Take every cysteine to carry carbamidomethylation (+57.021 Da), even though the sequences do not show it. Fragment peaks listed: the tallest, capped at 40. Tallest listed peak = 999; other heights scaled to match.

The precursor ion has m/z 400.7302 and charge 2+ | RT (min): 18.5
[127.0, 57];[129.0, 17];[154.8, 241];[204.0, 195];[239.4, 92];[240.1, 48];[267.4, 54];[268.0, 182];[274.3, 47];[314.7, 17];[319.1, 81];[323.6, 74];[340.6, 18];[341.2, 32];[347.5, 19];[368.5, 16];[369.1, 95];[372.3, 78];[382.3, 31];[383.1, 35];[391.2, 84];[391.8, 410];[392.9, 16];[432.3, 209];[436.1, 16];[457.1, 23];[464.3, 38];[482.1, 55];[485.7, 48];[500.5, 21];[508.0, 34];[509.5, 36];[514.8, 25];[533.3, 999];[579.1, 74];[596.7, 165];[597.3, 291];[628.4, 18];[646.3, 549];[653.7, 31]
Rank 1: GPITLDGK [firm, 99%]
Modifications: none; Mass error: +2.3 ppm; Bonds covered: 6 of 7; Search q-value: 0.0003; Protein: Beta-galactosidase (Amuc_1686, B2UM60); Observed mass: 799.446 Da; Order taken from the database: G7-K8
Fragment assignments: 127.0 a2, 154.8 b2, 204.0 y2, 240.1 a3, 268.0 b3, 319.1 y3, 323.6 y6(2+), 369.1 b4, 372.3 y7(2+), 391.8 parent-18(2+), 432.3 y4, 464.3 b5-18, 482.1 b5, 533.3 y5, 579.1 b6-18, 597.3 b6, 646.3 y6

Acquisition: organism=Akkermansia muciniphila ATCC BAA-835. The study asks whether Akkermansia muciniphila can grow on human milk and degrade human milk oligosaccharides using its mucin-degrading enzymes. Label-free proteomics compared cells grown in basal medium with purified mucin (15 h) against cells grown with 10% human milk (48 h), with 4 biological replicates each and each gel lane cut into three slices. Experimental condition: strain: Muc T (ATCC BAA-835); material: cells; genotype: wild type; medium: basal medium with 0.5% purified mucin; time: 15 h. Enzyme: trypsin. The instrument in this experiment was LTQ Orbitrap; ions were fragmented by CID. Fragment tolerance: 0.5 m/z.